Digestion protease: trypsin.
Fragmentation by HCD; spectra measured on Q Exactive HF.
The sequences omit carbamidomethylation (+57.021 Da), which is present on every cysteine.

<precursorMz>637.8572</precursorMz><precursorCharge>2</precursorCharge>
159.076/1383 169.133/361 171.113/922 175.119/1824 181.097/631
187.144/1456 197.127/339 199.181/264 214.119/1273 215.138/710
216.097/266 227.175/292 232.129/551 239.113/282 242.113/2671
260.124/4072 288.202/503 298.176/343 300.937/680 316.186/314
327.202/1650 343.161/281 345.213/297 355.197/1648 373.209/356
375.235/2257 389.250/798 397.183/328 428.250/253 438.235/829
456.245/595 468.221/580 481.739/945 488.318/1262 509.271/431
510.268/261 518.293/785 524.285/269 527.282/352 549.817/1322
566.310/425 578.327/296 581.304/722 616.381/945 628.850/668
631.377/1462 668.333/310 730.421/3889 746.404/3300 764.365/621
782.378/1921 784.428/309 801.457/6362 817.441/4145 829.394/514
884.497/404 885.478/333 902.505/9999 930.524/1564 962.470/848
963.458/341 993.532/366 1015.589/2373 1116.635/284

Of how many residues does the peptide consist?
The peptide has 12 residues.

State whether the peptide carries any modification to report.
No.

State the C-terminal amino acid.
Arginine (R).

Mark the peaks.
[(175.119, "y(1)"), (288.202, "y(2)"), (375.235, "y(3)"), (488.318, "y(4)"), (616.381, "y(5)"), (730.421, "y(6)"), (801.457, "y(7)"), (902.505, "y(8)"), (1015.589, "y(9)"), (1116.635, "y(10)"), (159.076, "b(2)"), (260.124, "b(3)"), (373.209, "b(4)"), (784.428, "y(7)-17"), (884.497, "y(8)-18"), (885.478, "y(8)-17"), (549.817, "y(10)-18^2+"), (578.327, "y(11)-18^2+"), (242.113, "b(3)-18"), (355.197, "b(4)-18"), (456.245, "b(5)-18"), (527.282, "b(6)-18"), (232.129, "a(3)"), (345.213, "a(4)"), (628.850, "parent-18^2+"), (187.144, "int(TL-28)"), (197.127, "int(TL-18)"), (215.138, "int(TL)"), (298.176, "int(TLT-18)"), (316.186, "int(TLT)")]

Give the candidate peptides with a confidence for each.
TGTLTANQLSIR [99%]

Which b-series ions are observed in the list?
b2, b3 and b4.

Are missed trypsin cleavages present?
Missed sites: 0.

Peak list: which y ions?
y1, y2, y3, y4, y5, y6, y7, y8, y9 and y10.